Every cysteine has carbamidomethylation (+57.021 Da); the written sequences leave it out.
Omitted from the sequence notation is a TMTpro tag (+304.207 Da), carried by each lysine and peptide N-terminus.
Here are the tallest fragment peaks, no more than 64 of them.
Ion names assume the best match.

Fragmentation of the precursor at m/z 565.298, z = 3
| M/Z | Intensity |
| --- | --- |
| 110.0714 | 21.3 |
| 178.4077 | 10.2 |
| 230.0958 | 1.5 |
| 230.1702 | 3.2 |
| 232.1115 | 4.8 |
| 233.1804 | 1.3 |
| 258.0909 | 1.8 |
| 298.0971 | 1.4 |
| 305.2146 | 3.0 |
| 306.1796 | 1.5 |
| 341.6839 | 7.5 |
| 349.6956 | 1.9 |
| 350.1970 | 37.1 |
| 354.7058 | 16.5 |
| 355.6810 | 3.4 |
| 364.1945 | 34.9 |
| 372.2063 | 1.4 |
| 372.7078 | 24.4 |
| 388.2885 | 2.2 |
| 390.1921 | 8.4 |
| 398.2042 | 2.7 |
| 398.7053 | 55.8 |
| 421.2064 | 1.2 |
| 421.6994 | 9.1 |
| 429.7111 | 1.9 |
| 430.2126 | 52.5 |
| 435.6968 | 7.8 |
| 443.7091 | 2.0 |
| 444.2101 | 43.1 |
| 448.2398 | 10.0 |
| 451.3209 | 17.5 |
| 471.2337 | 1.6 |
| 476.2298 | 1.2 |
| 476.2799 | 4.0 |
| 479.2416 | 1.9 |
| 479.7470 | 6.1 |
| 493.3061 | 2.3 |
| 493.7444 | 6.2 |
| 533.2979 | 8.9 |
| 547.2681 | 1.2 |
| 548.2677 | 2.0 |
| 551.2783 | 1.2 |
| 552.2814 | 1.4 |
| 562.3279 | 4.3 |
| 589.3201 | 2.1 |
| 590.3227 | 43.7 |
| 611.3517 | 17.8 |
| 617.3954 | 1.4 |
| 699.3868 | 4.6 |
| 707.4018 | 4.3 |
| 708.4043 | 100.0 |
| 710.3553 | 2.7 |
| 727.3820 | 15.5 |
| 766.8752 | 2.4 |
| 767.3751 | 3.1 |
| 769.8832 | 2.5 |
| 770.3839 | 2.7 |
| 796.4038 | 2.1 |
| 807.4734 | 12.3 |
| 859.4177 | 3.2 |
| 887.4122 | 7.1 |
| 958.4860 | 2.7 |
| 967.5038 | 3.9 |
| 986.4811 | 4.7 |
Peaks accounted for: y(1) +K (451.3209), y(2) +C (611.3517), y(2)²⁺ (306.1796), y(3) +P (708.4043), y(3)²⁺ (354.7058), y(4) +V (807.4734), y(5) +C (967.5038), b(2) +GN (476.2799), b(3) +N (590.3227), b(4) +H (727.3820), b(4)²⁺ (364.1945), b(5) +C (887.4122), b(5)²⁺ (444.2101), b(6) +V (986.4811), b(6)²⁺ (493.7444), b(4)-NH3 (710.3553), b(4)-NH3²⁺ (355.6810), b(5)-NH3²⁺ (435.6968), a(3) (562.3279), a(4) (699.3868), a(5) (859.4177), a(6) (958.4860), internal PC-CO (230.0958), internal PC (258.0909), internal HC (298.0971), immonium H (110.0714), cleaved tag (305.2146)
Peptide call: GNNHCVPCK [0.99]
PTMs: only the fixed ones; Explained intensity: 57%; Bond coverage: 7 of 8; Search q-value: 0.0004; Source protein: Tumor necrosis factor receptor superfamily member 3 (LTBR, P36941); Residues: 163-171; Taxon: Homo sapiens; Order not shown by the fragments: G1-N2

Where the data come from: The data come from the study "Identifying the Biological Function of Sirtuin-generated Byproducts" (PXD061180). Sample origin: Homo sapiens. Conditions of this sample: strain: HCT116; material: cell lysate; extract: soluble fraction after 48-58 °C heat gradient; multiplexed treatments: water control, O-acetyl-ADP-ribose, ADP-ribose, nicotinamide, NAD, AMP (1 mM each). Proteolysis was carried out with trypsin. Spectra were acquired by HCD fragmentation; the instrument was Orbitrap Fusion Lumos.